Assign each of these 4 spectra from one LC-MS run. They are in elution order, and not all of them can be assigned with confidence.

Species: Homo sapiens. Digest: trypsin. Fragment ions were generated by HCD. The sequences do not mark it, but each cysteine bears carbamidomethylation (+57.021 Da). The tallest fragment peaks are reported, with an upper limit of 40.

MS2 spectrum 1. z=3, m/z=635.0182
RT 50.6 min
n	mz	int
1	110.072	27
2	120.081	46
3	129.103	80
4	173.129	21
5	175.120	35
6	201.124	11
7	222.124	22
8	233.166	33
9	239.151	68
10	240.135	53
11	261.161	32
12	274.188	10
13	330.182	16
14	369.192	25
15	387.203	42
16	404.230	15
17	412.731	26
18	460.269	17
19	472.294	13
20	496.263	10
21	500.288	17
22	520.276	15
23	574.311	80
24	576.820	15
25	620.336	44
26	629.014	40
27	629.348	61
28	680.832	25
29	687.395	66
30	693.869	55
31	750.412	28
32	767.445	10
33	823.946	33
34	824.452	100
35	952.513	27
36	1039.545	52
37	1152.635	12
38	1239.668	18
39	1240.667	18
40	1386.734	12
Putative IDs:
1. QKFLFSLSQHINWVR 0.99
Chemical formula: C90H135N25O21 | Precursor mass error: +3.3 ppm | Matched intensity: 87% | Backbone bonds with an ion: 13 of 14 | Taxon: Homo sapiens | Residues the ladder does not order: Q1-K2
Peak labels: 824.452: y6, 574.311: y4, 239.151: b2-H2O, 687.395: y5, 629.348: p-NH3+++, 693.869: y11++, 240.135: b2-NH3, 1039.545: y8, 120.081: F immonium, 620.336: y10++, 387.203: b3-NH3, 629.014: p-H2O+++, 175.120: y1, 233.166: int. FL-CO, 823.946: y13++, 261.161: int. FL, 750.412: y12++, 110.072: H immonium, 952.513: y7, 412.731: y6++, 222.124: y3-NH3++, 173.129: int. SL-CO, 1239.668: y10, 1240.667: y10 iso1, 460.269: y3, 500.288: b4-NH3, 520.276: y8++, 576.820: y9++, 404.230: b3, 1152.635: y9, 1386.734: y11, 201.124: int. SL, 274.188: y2

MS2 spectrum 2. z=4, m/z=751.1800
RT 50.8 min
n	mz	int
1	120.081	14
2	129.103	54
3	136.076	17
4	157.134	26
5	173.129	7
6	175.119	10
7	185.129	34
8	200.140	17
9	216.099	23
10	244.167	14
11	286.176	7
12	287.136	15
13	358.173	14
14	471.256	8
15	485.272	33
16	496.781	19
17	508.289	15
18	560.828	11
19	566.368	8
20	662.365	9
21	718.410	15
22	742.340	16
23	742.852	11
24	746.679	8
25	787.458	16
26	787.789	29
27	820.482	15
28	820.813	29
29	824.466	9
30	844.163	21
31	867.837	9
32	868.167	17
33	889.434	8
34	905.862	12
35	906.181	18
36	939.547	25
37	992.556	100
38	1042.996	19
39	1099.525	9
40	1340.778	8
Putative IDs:
1. LATNAAVTVLRVDQ(deam)IIMAKPAGGPKPPSGK 0.75
2. LATN(deam)AAVTVLRVDQIIMAKPAGGPKPPSGK 0.10
Taxon: Homo sapiens
Peak labels under the best match: 992.556: y11, 129.103: y1-H2O, 185.129: b2, 485.272: y5, 787.789: y23+++, 820.813: y24+++, 157.134: a2, 216.099: int. TN, 496.781: y11++, 906.181: y27+++, 200.140: int. AK, 868.167: y26+++, 718.410: y15++, 287.136: int. ATN, 508.289: int. PAGGPK, 358.173: int. ATNA, 560.828: y12++, 824.466: y9, 471.256: b5, 746.679: p-H2O++++, 286.176: b3

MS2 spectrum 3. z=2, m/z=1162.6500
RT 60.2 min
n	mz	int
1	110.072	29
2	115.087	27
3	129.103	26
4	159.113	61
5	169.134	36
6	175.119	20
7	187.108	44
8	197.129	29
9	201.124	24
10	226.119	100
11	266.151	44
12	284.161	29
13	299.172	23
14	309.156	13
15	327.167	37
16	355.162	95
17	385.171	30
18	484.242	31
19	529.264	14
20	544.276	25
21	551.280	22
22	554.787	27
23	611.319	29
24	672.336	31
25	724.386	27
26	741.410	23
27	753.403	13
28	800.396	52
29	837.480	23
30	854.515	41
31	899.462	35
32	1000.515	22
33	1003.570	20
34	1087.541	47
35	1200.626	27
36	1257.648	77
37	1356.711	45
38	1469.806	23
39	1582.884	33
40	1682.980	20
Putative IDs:
1. IDNSVLVLIVGLSTVGAGAYAYK with an M+1 precursor 0.90
Chemical formula: C107H175N25O32 | Matched intensity: 48% | Backbone bonds with an ion: 12 of 22 | Taxon: Homo sapiens | Residues the ladder does not order: I1-V5, L6-V7, G16-A17, G18-A19, Y20-K23
Peak labels: 1257.648: y13, 159.113: int. SV-CO, 800.396: y8, 1087.541: y11, 1356.711: y14, 187.108: int. SV, 899.462: y9, 1582.884: y16, 672.336: y6, 1200.626: y12, 724.386: b7-NH3, 129.103: y1-H2O, 544.276: y4, 201.124: a2, 837.480: b8-NH3, 1469.806: y15, 741.410: b7, 1000.515: y10, 529.264: b5

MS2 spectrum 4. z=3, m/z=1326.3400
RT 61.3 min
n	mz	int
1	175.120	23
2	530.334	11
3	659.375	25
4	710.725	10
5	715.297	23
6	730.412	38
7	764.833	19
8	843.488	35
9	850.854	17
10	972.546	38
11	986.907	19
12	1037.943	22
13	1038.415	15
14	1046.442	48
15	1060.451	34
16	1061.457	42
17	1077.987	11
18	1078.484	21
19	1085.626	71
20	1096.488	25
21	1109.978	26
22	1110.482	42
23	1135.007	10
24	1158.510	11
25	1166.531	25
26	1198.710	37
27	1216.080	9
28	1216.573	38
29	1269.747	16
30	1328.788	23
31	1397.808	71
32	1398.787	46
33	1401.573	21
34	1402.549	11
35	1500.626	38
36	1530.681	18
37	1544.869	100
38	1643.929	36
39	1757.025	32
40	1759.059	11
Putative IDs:
1. MIVM(ox)ASHMQEQEVGDGTNFVLVFAGALLELAEELLR 0.45
2. MIVMASHM(ox)QEQEVGDGTNFVLVFAGALLELAEELLR 0.40
3. M(ox)IVMASHMQEQEVGDGTNFVLVFAGALLELAEELLR 0.05
Taxon: Homo sapiens
Peak labels under the best match: 1544.869: y14, 1397.808: y13, 1085.626: y9, 1061.457: b19++, 972.546: y8, 730.412: y6, 1198.710: y10, 1643.929: y15, 843.488: y7, 1757.025: y16, 659.375: y5, 175.120: y1, 1530.681: b13, 1269.747: y11, 530.334: y4